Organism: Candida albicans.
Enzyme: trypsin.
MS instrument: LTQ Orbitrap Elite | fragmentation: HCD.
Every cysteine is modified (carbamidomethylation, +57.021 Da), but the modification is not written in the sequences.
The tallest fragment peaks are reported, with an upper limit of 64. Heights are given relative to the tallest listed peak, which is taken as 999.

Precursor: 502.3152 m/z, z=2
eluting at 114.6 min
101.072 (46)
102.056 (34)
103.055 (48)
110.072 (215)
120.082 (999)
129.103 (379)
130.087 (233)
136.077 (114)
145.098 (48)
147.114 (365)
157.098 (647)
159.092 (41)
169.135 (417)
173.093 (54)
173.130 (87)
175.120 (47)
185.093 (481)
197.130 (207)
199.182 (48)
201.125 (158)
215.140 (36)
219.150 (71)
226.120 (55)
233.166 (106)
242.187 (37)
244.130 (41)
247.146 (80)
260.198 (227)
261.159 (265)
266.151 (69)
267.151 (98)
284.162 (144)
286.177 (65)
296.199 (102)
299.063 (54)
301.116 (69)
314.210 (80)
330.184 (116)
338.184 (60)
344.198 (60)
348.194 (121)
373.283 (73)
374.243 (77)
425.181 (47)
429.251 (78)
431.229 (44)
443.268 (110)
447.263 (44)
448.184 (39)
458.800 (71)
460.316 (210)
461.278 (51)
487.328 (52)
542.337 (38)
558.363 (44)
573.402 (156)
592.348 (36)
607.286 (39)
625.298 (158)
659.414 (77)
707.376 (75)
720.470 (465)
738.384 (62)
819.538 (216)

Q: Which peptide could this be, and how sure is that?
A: SPVFISLLK, very high, 99%

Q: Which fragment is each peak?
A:
mz,ion
120.082,imm F
157.098,a2
185.093,b2
720.470,y6
169.135,internal PV-CO
129.103,y1-H2O
147.114,y1
130.087,y1-NH3
260.198,y2
819.538,y7
460.316,y4
197.130,internal PV
201.125,internal IS
573.402,y5
284.162,b3
348.194,internal FIS
330.184,internal FIS-H2O
296.199,internal ISL-H2O
173.130,internal IS-CO
247.146,internal VF
314.210,internal ISL
373.283,y3
219.150,internal VF-CO
458.800,y8++
266.151,b3-H2O
344.198,internal PVF
461.278,internal FISL
431.229,b4
447.263,internal VFIS
242.187,y2-H2O

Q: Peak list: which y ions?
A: y1, y2, y3, y4, y5, y6, y7 and y8.

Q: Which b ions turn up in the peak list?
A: b2, b3 and b4.

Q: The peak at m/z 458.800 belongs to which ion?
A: The m/z 458.800 peak is y8++, meaning the last 8 residues (PVFISLLK), charge 2+.

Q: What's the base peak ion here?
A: mz=120.082; ion=imm F; description=the immonium ion of phenylalanine